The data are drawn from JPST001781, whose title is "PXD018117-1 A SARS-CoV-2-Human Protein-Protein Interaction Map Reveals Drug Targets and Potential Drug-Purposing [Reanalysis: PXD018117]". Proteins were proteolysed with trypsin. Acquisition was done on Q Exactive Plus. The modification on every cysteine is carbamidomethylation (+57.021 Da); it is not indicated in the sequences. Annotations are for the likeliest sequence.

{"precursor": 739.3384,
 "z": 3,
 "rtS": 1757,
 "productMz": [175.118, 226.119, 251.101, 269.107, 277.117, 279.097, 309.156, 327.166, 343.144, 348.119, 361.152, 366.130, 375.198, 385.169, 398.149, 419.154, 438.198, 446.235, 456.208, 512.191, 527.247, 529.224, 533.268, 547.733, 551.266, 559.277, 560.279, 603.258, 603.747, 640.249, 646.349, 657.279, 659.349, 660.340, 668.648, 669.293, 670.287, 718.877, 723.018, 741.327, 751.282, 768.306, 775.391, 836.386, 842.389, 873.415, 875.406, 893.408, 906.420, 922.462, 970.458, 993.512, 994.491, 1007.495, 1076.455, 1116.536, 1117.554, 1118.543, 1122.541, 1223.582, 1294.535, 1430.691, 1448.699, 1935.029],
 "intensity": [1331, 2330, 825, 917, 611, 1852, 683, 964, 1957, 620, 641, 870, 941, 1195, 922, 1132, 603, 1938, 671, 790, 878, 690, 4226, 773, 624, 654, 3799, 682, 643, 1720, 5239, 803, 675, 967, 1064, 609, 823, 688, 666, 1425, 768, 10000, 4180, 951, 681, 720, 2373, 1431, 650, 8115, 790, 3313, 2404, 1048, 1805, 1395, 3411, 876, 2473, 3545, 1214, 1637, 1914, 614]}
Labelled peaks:
175.118 y1 +R
375.198 y3 +AE
446.235 y4 +A
533.268 y5 +S
646.349 y6 +L
775.391 y7 +E
922.462 y8 +F
1122.541 y10 +EA
1223.582 y11 +T
1448.699 y13 +PQ
269.107 b2 +MH
398.149 b3 +E
512.191 b4 +N
640.249 b5 +Q
768.306 b6 +Q
547.733 b9^2 +PQT
1294.535 b11 +EA
1430.691 y13-18
751.282 b6-17
1076.455 b9-18
603.258 b10-18^2
603.747 b10-17^2
226.119 int. QP
277.117 int. FE
309.156 int. PQT-18
327.166 int. PQT
456.208 int. PQTE
527.247 int. PQTEA
Proposed sequence: MHENQQPQTEAFELSAAER
Conf.: high
Modified residues: none
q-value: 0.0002
Neutral mass: 2214.993 Da
Residues the ladder does not order: M1-H2, P7-Q8, E10-A11, A17-E18